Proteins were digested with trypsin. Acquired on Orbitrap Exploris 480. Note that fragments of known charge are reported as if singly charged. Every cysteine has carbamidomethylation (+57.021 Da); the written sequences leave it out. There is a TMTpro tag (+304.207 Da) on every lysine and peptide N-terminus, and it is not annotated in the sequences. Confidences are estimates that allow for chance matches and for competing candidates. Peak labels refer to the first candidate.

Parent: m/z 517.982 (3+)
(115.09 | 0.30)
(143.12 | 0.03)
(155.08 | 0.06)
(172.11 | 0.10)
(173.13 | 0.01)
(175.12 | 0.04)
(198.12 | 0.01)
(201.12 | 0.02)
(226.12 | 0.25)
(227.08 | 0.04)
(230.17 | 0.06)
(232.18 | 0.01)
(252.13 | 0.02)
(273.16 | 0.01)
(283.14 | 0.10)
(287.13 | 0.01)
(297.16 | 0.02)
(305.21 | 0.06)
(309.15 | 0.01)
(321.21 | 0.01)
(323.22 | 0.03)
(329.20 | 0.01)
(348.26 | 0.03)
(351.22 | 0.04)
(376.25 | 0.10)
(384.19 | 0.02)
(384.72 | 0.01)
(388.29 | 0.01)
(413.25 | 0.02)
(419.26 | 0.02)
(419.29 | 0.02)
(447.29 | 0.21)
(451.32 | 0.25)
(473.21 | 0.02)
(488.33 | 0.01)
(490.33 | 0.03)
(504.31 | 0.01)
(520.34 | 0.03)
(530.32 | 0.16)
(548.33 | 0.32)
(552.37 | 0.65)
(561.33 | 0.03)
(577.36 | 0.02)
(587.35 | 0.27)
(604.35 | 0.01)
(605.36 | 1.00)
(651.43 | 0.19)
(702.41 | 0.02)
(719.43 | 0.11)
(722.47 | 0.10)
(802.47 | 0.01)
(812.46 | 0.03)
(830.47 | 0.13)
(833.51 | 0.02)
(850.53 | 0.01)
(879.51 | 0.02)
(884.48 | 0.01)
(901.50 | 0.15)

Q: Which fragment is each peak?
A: b4 (605.36); y2 (552.37); b3 (548.33); b4-H2O (587.35); int PQ (226.12); y1 (451.32); b2 (447.29); y3 (651.43); b3-H2O (530.32); b7 (901.50); b6 (830.47); b1 (376.25); int GPQ (283.14); y4 (722.47); int GP (155.08); whole tag (305.21); b6-H2O (812.46); a3 (520.34); a1 (348.26); b5 (702.41); y5-NH3 (833.51); int TGPQ (384.19); int PQA (297.16); a4 (577.36); int VT (201.12); a2 (419.29); a6 (802.47); y5 (850.53); b7-NH3 (884.48); int VT-CO (173.13); int PQ-CO (198.12)

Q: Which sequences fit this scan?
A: AATGPQAVTK [99%]

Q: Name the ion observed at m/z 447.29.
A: You are looking at b2 at m/z 447.29, which corresponds to the first 2 residues (AA), charge 1+.

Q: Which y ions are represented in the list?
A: y1, y2, y3, y4 and y5.

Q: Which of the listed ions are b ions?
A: b1, b2, b3, b4, b5, b6 and b7.